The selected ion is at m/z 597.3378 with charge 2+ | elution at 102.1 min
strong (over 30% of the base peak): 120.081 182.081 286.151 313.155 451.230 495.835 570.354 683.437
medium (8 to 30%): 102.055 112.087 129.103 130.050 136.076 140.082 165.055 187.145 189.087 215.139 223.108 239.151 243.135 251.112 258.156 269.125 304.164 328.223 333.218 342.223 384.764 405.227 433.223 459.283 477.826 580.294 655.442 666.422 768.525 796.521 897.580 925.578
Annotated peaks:
y1: 182.081
b4: 570.354
b5: 683.437
b5^2: 342.223
b6: 796.521
b7: 925.578
b2-17: 239.151
b5-18^2: 333.218
a5: 655.442
a6: 768.525
imm E: 102.055
imm R-17: 112.087
imm Y: 136.076
Proposed peptide: VRWKIIESY
Confidence in the match: 99%
Chemical formula: C57H88N14O14
Mass error: +0.5 ppm
Matched intensity: 33%
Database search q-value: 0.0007
Protein match: Macrophage colony-stimulating factor 1 receptor (CSF1R, P07333)
Protein positions: 548-556
Protein's organism: Homo sapiens
Stretches of unproven order: V1-K4

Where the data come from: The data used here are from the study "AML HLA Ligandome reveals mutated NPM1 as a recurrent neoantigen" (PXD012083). Derived from Homo sapiens. Sample details: material: peripheral blood mononuclear cells; clinical group: acute myeloid leukemia; extract: HLA-bound peptides (immunoprecipitation). The workflow contained no protease digestion step. The data were collected using HCD fragmentation.